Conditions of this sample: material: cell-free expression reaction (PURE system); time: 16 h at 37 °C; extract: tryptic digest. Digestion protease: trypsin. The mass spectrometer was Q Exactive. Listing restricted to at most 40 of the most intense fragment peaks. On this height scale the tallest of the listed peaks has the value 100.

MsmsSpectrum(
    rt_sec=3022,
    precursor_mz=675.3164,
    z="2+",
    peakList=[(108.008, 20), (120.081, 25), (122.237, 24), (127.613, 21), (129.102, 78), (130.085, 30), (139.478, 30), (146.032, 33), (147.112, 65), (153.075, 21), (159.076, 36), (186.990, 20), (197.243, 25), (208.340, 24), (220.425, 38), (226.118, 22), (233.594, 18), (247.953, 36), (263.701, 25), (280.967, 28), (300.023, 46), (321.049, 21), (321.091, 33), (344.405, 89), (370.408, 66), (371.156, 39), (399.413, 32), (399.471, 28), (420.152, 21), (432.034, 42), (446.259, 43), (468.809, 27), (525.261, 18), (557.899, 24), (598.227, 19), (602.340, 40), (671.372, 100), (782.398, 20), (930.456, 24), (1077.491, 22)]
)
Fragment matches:
  129.10 y1-18
  130.09 y1-17
  147.11 y1
  159.08 b2
  420.15 b4
  446.26 y4
  525.26 internal-PQLAD
  671.37 y6
  782.40 y7-17
  930.46 y8
  1077.49 y9
Sequence: TGNM(ox)MQPQLADK
Probability: 0.98
Theoretical neutral mass: 1348.6115 Da | Cleavages seen: 6 of 11 | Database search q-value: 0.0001 | Order not fixed by the main ion series: T1-G2, M5-Q6, P7-Q8, L9-D11